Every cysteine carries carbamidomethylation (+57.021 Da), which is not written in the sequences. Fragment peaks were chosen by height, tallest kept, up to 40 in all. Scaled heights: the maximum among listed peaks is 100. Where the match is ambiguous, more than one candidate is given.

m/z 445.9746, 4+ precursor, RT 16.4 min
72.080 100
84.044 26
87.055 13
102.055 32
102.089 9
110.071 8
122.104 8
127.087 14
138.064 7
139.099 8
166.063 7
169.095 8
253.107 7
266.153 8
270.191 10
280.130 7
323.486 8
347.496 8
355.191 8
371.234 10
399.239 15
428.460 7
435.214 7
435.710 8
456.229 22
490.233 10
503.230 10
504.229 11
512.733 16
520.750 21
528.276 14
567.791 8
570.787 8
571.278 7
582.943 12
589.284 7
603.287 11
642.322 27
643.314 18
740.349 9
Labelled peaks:
mz,ion
603.287,y5
740.349,y6
456.229,y7^2
520.750,y8^2
270.191,b2
399.239,b3
528.276,b4
642.322,b5
127.087,b2-NH3^2
72.080,Imm-V
84.044,Imm-E-H2O
87.055,Imm-N
102.055,Imm-E
110.071,Imm-H
Peptide: RLEENVEK(+43.01)HNDQAR 90%
Calculated monoisotopic mass: 1779.8612 Da; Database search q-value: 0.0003; Source protein: Phage-shock protein (pspA, I3R7X6); Organism: Haloferax mediterranei; Observed mass: 1779.869 Da

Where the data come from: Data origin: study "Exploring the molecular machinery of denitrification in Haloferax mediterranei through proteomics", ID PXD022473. Species: Haloferax mediterranei ATCC 33500. Recorded for this sample: strain: R-4 (ATCC 33500); material: membrane fraction (detergent micelles); genotype: wild type; treatment: anaerobic with 50 mM nitrate (denitrifying); time: 6 days anaerobic incubation; medium: 20% salt water with 0.5% yeast extract; extract: Triton X-100 solubilised membrane proteins; method: reversed-phase peptide LC, positive ESI QTOF, Auto MS/MS. Protease used: trypsin. Tandem mass spectra were obtained by CID.